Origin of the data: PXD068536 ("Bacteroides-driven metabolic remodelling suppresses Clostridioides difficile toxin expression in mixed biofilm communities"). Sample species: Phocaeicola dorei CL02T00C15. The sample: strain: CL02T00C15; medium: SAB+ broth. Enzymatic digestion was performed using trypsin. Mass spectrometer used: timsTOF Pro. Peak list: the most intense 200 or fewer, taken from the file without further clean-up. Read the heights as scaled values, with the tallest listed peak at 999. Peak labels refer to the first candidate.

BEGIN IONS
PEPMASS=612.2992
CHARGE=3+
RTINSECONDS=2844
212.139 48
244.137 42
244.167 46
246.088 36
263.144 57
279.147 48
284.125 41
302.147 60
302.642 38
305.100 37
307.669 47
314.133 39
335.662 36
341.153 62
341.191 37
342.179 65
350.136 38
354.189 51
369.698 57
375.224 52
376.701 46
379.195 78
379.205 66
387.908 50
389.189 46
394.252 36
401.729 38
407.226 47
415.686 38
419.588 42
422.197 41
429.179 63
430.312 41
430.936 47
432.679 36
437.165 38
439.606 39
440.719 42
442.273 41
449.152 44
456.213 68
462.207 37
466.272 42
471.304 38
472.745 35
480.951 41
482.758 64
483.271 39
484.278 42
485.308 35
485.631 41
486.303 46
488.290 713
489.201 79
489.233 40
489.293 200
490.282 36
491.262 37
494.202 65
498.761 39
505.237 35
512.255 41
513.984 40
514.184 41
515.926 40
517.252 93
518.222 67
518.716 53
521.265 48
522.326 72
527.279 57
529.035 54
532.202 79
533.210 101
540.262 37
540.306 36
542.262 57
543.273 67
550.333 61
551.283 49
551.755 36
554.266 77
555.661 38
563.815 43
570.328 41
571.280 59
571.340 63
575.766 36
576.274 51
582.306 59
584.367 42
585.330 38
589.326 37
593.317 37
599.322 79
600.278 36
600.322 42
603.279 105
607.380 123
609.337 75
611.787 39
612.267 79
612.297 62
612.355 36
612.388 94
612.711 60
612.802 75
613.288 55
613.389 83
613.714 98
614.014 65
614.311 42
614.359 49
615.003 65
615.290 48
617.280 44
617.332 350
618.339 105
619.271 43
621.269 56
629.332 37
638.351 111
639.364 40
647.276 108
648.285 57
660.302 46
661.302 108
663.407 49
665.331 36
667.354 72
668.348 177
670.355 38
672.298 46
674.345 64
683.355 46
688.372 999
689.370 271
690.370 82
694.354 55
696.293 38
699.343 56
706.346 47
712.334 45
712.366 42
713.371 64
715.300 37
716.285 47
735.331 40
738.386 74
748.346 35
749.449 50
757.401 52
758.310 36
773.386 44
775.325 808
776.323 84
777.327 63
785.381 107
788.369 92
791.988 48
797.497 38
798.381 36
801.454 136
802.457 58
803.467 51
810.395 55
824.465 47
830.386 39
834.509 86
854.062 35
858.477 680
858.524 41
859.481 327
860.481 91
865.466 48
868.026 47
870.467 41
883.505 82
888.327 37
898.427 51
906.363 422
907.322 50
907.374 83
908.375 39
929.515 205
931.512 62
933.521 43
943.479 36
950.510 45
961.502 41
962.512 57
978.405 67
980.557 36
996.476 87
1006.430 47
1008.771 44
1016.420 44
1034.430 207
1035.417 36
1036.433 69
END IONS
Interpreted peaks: 488.290 -> y4+, 617.332 -> y5+ +E, 688.372 -> y6+ +A, 801.454 -> y7+ +L, 858.477 -> y8+ +G, 929.515 -> y9+ +A, 456.213 -> b4+, 603.279 -> b5+ +F, 302.147 -> b5++, 660.302 -> b6+ +G, 775.325 -> b7+ +D, 906.363 -> b8+ +M, 489.201 -> b9++ +A, 1034.430 -> b10+ +G, 599.322 -> y5-H2O+, 670.355 -> y6-H2O+, 758.310 -> b7-NH3+, 1016.420 -> b10-H2O+, 1006.430 -> a10+, 612.297 -> precursor+++, 429.179 -> AEPM internal, 532.202 -> PDFGD internal, 489.293 -> y4+ isotope, 600.322 -> y5-H2O+ isotope, 618.339 -> y5+ isotope, 689.370 -> y6+ isotope, 690.370 -> y6+ 2nd isotope, 776.323 -> b7+ isotope, 777.327 -> b7+ 2nd isotope, 802.457 -> y7+ isotope, 803.467 -> y7+ 2nd isotope, 859.481 -> y8+ isotope, 860.481 -> y8+ 2nd isotope, 907.374 -> b8+ isotope, 908.375 -> b8+ 2nd isotope
Shortlist: {"KDPDFGDMAGLAEPMLK": "firm"}
Mods: none | Elemental formula: C80H127N19O26S2 | Theoretical neutral mass: 1833.8641 Da | Error: +6.3 ppm | Share of listed intensity explained: 44% | Bonds covered: 10 of 16 | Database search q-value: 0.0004